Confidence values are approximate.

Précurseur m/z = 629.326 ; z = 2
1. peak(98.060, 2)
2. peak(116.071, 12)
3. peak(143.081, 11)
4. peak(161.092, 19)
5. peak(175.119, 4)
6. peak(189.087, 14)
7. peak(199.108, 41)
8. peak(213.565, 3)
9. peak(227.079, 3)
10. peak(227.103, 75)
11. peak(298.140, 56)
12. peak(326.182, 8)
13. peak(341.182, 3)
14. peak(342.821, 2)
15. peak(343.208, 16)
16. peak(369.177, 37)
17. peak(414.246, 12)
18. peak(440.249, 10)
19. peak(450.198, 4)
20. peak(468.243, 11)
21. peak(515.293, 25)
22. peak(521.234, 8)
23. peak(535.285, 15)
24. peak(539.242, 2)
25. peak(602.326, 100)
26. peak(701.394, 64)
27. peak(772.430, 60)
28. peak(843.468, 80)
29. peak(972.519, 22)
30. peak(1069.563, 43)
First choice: STPEAAVSTAPAR [secure, 99%]
Chemical formula: C52H88N16O20; Share of listed intensity explained: 94%; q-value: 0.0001; Neutral mass: 1256.637 Da; Stretches of unproven order: S1-T2, P11-A12
Explained peaks: 143.081 = int AA; 161.092 = a2; 175.119 = y1; 189.087 = b2; 199.108 = int TP; 227.103 = int PE; 298.140 = int PEA; 326.182 = y3-NH3; 341.182 = int TAPA; 343.208 = y3; 369.177 = int PEAA; 414.246 = y4; 468.243 = int PEAAV; 515.293 = y5; 535.285 = y11^2; 539.242 = b6-H2O; 602.326 = y6; 701.394 = y7; 772.430 = y8; 843.468 = y9; 972.519 = y10; 1069.563 = y11

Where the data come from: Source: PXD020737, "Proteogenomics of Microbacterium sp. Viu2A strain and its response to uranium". The sample analysed here came from Microbacterium sp. Sample details: strain: Viu2A. Protease used: trypsin. Instrument: Q Exactive HF.